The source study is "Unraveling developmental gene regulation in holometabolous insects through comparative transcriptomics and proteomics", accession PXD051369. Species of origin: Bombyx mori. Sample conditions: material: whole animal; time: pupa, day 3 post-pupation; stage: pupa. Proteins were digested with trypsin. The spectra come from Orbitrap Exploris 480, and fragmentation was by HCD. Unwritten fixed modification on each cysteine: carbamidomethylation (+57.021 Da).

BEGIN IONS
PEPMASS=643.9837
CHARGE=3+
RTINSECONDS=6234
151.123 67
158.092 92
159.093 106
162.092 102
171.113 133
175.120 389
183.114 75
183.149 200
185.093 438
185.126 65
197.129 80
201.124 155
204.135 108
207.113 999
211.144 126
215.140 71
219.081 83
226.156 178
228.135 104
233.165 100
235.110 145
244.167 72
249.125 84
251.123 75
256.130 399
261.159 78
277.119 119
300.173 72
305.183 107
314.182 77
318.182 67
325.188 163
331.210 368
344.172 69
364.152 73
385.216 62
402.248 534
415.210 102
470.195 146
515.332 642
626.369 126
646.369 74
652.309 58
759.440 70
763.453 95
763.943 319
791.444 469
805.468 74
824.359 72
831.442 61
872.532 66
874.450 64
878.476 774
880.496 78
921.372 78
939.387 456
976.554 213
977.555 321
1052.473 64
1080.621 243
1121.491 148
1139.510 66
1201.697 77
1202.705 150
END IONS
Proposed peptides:
1. [Acetyl]-FKGNYGDDISFELAGVR, probability 75%
Precursor neutral mass: 1928.929 Da
Peak assignments: 158.092 (y1-NH3) | 162.092 (a1) | 175.120 (y1) | 183.114 (internal IS-H2O) | 201.124 (internal IS) | 207.113 (internal SF-CO) | 228.135 (internal AGV) | 235.110 (internal SF) | 249.125 (internal FE-CO) | 277.119 (internal FE) | 300.173 (b2-H2O) | 314.182 (y3-NH3) | 318.182 (b2) | 331.210 (y3) | 364.152 (internal SFE) | 385.216 (y4-NH3) | 402.248 (y4) | 470.195 (b8(2+)) | 515.332 (y5) | 626.369 (y6-H2O) | 652.309 (b5) | 791.444 (y7) | 824.359 (b7) | 878.476 (y8) | 921.372 (b8-H2O) | 939.387 (b8) | 1052.473 (b9) | 1121.491 (b10-H2O) | 1139.510 (b10)